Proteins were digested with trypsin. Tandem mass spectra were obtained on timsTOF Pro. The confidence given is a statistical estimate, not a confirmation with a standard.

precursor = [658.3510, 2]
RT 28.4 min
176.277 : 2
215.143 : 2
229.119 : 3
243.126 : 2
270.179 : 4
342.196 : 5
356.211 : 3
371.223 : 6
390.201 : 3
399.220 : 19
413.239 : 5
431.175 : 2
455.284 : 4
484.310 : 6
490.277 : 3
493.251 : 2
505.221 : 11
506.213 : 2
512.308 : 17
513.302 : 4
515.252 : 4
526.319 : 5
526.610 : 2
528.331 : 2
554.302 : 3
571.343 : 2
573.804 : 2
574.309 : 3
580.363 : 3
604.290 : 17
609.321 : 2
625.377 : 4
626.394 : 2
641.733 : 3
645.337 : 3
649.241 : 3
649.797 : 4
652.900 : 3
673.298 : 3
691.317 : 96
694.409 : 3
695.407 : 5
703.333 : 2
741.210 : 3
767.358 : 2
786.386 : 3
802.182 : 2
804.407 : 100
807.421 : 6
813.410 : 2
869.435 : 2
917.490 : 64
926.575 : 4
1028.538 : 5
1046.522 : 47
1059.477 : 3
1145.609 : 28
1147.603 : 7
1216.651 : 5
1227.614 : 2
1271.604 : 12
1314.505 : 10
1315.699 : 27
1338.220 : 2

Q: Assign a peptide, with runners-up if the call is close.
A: VAVEIISVDEGGK - high, 99%

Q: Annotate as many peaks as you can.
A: 804.407 -> y8 | 691.317 -> y7 | 917.490 -> y9 | 1046.522 -> y10 | 1145.609 -> y11 | 1315.699 -> parent | 399.220 -> b4 | 512.308 -> b5 | 604.290 -> y6 | 505.221 -> y5 | 484.310 -> a5 | 1216.651 -> y12 | 1028.538 -> y10-18 | 413.239 -> internal AVEI | 270.179 -> b3 | 625.377 -> b6 | 515.252 -> y10-17^2+ | 455.284 -> internal VEII | 229.119 -> internal VE | 786.386 -> y8-18 | 390.201 -> y4 | 694.409 -> b7-18 | 431.175 -> internal SVDE

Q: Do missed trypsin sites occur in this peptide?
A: Count: 0.